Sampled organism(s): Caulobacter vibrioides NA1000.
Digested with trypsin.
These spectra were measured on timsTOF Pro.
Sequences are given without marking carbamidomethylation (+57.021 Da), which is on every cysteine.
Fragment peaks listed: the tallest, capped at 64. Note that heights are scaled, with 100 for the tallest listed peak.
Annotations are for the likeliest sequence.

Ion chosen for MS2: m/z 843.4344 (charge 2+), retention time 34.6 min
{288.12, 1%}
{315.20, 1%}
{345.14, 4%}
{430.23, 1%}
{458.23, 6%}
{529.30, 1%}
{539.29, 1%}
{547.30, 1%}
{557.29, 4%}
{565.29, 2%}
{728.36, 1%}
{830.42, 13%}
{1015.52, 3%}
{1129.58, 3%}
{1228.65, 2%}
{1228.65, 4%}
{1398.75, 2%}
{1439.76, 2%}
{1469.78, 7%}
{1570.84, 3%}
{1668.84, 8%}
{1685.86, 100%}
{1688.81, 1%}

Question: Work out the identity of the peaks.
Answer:
547.30,y(4)
830.42,y(7)
1015.52,y(9)
1129.58,y(10)
565.29,y(10)++
1228.65,y(11)
1398.75,y(13)
1469.78,y(14)
1570.84,y(15)
288.12,b(3)
345.14,b(4)
458.23,b(5)
557.29,b(6)
728.36,b(8)
430.23,a(5)
529.30,a(6)
1685.86,p

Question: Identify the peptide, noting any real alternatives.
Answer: {"DTAGIVNGKPGEIVCR": "99%"}